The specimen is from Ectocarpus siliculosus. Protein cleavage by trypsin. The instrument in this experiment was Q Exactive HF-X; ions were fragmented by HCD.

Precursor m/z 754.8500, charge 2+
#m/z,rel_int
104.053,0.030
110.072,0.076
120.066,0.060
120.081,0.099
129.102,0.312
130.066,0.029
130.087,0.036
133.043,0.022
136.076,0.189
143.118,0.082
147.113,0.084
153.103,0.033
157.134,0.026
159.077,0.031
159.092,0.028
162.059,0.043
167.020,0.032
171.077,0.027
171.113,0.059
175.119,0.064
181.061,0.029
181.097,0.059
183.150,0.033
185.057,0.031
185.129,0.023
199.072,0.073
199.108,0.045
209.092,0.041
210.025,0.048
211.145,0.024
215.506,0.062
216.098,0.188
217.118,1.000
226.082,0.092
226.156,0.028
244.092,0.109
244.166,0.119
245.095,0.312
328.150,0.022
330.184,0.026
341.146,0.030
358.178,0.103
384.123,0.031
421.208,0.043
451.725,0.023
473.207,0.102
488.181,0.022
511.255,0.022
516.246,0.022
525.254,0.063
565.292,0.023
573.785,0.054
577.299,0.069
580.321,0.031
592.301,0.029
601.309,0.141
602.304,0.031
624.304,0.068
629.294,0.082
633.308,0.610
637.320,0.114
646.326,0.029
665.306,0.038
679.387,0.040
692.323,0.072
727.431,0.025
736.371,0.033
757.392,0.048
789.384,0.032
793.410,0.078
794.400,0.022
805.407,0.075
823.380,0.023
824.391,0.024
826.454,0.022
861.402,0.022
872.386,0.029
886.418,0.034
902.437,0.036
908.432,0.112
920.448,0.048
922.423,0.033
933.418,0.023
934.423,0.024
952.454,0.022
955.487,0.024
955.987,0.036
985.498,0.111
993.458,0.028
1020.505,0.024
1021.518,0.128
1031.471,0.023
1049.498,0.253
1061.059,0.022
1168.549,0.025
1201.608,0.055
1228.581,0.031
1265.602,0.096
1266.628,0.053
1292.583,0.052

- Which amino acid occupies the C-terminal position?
  Threonine, i.e. T.

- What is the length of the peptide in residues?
  13 residues.

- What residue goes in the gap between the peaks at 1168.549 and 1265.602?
  Gap: 97.053 | Match: proline (P) | Residue mass: 97.053

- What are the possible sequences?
    NEPM(ox)IDGVKYEPT (very strong, 99%)

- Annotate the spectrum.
  - y1, 120.07
- y2, 217.12
- y5, 637.32
- y7, 793.41
- y8, 908.43
- y9, 1021.52
- y10, 1168.55
- y11, 1265.60
- y11²⁺, 633.31
- b2, 244.09
- b3, 341.15
- b4, 488.18
- b8, 872.39
- b11, 1292.58
- y2-H2O, 199.11
- y3-H2O, 328.15
- y11-CH4SO, 1201.61
- y11-CH4SO²⁺, 601.31
- y11-H2O²⁺, 624.30
- b2-H2O, 226.08
- b11-CH4SO, 1228.58
- a2, 216.10
- int PM(ox), 245.10
- int PM(ox)I, 358.18
- int KYE, 421.21
- int PM(ox)ID, 473.21
- int PM(ox)IDGV, 629.29
- immonium M, 104.05
- immonium Y, 136.08

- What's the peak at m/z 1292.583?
  m/z 1292.583: b11, the first 11 residues (NEPMIDGVKYE), charge 1+.